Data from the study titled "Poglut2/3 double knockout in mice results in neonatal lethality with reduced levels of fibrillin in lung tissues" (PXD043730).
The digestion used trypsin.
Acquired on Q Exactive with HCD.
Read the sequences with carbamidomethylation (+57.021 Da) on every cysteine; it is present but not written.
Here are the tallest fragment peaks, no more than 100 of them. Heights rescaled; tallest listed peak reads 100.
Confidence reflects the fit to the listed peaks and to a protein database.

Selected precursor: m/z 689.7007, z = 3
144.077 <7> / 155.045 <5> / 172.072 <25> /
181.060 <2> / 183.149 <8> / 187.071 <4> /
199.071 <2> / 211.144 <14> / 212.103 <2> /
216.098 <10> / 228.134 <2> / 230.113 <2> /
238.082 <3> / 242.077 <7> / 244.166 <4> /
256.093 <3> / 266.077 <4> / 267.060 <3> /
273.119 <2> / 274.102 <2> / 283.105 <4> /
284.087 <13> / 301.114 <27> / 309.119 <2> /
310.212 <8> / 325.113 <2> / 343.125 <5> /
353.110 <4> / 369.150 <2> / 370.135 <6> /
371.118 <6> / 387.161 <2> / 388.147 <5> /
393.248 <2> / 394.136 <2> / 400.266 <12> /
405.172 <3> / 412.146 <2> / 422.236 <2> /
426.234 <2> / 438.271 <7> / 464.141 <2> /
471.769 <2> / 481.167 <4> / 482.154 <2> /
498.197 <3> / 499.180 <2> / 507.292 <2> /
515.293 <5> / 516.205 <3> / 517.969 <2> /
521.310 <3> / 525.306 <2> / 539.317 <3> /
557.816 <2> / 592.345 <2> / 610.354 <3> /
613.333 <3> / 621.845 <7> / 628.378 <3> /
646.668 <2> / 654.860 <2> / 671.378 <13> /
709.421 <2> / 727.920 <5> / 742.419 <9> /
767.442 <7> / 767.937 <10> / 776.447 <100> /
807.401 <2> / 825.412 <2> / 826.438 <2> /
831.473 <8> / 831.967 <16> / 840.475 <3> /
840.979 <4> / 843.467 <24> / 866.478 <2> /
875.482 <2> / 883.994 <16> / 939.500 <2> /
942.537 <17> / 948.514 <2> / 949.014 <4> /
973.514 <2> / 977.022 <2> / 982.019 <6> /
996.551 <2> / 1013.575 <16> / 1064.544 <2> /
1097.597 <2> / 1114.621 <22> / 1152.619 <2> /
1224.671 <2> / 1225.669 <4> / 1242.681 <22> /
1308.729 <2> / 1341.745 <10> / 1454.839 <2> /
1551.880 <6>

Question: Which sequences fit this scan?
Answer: NGESQPLVQTAVTNIDRPK - very high, 99%

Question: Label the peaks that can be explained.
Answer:
144.077 a2
155.045 b2-NH3
172.072 b2
183.149 internal PL-CO
187.071 internal GE
211.144 internal PL
212.103 internal QT-H2O
216.098 internal SQ
228.134 internal VQ
230.113 internal QT
244.166 y2
256.093 internal GES-H2O
273.119 a3
274.102 internal GES
283.105 b3-H2O
284.087 b3-NH3
301.114 b3
310.212 internal PLV
370.135 b4-H2O
371.118 b4-NH3
388.147 b4
400.266 y3
422.236 y7++
426.234 internal SQPL
438.271 internal QPLV
471.769 y8++
498.197 b5-H2O
499.180 b5-NH3
507.292 y9++
515.293 y4
516.205 b5
539.317 internal PLVQT
557.816 y10++
610.354 internal PLVQTA
613.333 y11-NH3++
621.845 y11++
628.378 y5
671.378 y12++
727.920 y13++
742.419 y6
767.442 y14-H2O++
767.937 y14-NH3++
776.447 y14++
807.401 b8-H2O
825.412 b8
826.438 y7-NH3
831.473 y15-H2O++
831.967 y15-NH3++
840.475 y15++
840.979 y15++ 13C
843.467 y7
875.482 y16-NH3++
883.994 y16++
939.500 y17-H2O++
942.537 y8
948.514 y17++
949.014 y17++ 13C
977.022 y18++
996.551 y9-NH3
1013.575 y9
1097.597 y10-NH3
1114.621 y10
1224.671 y11-H2O
1242.681 y11
1341.745 y12
1454.839 y13
1551.880 y14